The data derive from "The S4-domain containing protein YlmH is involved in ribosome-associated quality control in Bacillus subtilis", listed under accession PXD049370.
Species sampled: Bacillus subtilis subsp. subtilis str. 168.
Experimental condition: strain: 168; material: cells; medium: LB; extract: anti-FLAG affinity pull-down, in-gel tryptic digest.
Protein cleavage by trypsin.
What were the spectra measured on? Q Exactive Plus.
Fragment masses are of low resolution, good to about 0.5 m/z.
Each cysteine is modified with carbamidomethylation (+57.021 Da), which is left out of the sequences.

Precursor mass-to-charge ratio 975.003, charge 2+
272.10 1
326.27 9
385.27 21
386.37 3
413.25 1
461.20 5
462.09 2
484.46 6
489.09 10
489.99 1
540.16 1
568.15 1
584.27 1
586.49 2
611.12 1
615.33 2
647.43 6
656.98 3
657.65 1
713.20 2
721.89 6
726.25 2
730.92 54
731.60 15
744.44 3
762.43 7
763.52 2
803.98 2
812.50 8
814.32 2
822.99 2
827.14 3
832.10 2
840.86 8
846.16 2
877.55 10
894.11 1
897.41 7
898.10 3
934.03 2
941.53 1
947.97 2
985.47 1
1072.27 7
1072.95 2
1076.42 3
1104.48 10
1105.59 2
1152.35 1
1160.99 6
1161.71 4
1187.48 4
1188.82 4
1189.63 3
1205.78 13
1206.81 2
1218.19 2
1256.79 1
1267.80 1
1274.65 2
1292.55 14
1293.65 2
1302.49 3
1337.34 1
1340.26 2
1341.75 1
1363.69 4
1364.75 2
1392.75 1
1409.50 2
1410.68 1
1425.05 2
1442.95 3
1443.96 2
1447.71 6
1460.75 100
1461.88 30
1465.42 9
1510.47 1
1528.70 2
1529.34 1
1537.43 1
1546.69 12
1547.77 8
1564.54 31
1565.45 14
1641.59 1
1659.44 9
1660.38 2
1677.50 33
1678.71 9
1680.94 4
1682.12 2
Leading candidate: (ac)-LLGYPASTNLDDYVLPR
ID confidence: fairly confident, 85%
PTMs: acetylation on the N-terminus | Monoisotopic mass: 1947.9942 Da | Intensity explained: 73% | Backbone bonds with an ion: 14 of 16 | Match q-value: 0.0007 | Protein: DNA integrity scanning protein DisA (disA, P37573) | Location: 276-292 | Protein's organism: Bacillus subtilis | Residues the ladder does not order: N9-L10, P16-R17
Assigned peaks:
ion	m/z
y3	385.27
y4	484.46
y5	647.43
y6	762.43
y7	877.55
y9	1104.48
y10	1205.78
y11	1292.55
y12	1363.69
y13	1460.75
y13(2+)	730.92
y14(2+)	812.50
y15(2+)	840.86
y16(2+)	897.41
b3	326.27
b4	489.09
b12	1302.49
b13	1465.42
b14	1564.54
b15	1677.50
y13-18(2+)	721.89
b13-18	1447.71
b14-18	1546.69
a4	461.20
y3+i	386.37
b4+i	489.99
y6+i	763.52
y9+i	1105.59
y10+i	1206.81
y11+i	1293.65
y12+i	1364.75
y13+i	1461.88
b14+i	1565.45